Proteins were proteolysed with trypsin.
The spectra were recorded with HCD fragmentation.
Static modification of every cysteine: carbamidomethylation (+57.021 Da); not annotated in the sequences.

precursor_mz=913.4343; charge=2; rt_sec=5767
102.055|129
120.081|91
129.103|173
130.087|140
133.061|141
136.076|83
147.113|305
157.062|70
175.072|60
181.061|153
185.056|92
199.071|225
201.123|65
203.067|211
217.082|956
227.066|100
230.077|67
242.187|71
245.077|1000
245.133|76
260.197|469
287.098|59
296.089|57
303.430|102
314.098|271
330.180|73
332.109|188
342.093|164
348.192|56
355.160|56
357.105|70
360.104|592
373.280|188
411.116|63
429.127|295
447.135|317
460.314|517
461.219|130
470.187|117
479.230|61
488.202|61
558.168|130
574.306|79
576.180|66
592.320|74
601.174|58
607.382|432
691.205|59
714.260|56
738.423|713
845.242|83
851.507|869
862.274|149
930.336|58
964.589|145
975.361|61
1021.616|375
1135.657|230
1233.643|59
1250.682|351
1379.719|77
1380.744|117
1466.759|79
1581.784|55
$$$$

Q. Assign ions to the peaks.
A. 147.113 -> y1 +K; 260.197 -> y2 +L; 373.280 -> y3 +I; 460.314 -> y4 +S; 607.382 -> y5 +F; 738.423 -> y6 +M; 851.507 -> y7 +I; 964.589 -> y8 +I; 1021.616 -> y9 +G; 1135.657 -> y10 +N; 1250.682 -> y11 +D; 1379.719 -> y12 +E; 1466.759 -> y13 +S; 1581.784 -> y14 +D; 245.077 -> b2 +DE; 360.104 -> b3 +D; 447.135 -> b4 +S; 576.180 -> b5 +E; 691.205 -> b6 +D; 862.274 -> b8 +NG; 975.361 -> b9 +I; 129.103 -> y1-H2O; 130.087 -> y1-NH3; 242.187 -> y2-H2O; 227.066 -> b2-H2O; 342.093 -> b3-H2O; 429.127 -> b4-H2O; 558.168 -> b5-H2O; 845.242 -> b8-NH3; 217.082 -> a2; 332.109 -> a3; 175.072 -> internal DS-CO; 185.056 -> internal DS-H2O; 201.123 -> internal SI; 203.067 -> internal DS; 230.077 -> internal DN; 245.133 -> internal IM; 287.098 -> internal DNG; 330.180 -> internal FSI-H2O; 348.192 -> internal FSI; 479.230 -> internal IMFS; 102.055 -> imm(E); 120.081 -> imm(F)

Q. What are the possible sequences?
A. DEDSEDNGIIMFSILK (confidence 99%)